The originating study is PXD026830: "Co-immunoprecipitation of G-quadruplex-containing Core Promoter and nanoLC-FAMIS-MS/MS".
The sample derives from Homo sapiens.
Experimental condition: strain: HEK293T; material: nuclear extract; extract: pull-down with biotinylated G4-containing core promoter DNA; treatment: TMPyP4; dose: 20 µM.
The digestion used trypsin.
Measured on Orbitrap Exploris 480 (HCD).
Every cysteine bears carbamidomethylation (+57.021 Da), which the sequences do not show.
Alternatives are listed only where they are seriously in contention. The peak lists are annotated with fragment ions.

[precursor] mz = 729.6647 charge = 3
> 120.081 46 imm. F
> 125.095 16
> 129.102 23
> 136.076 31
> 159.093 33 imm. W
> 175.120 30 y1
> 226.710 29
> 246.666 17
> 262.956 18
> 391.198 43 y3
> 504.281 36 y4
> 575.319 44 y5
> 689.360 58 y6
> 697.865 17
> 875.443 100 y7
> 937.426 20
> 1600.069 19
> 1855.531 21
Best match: KAEQM[Oxidation]FGEM[Oxidation]EVWNAISER
Probability: 90%
Other possibilities: none in contention
Molecular formula: C93H143N25O32S2; Calculated monoisotopic mass: 2185.9772 Da; Backbone bonds with an ion: 6 of 17; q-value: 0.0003; From protein: Pre-mRNA-processing factor 40 homolog A (PRPF40A, O75400); Location: 485-502; Species: Homo sapiens; Observed mass: 2185.972 Da; Residues the ladder does not order: K1-V11, S16-E17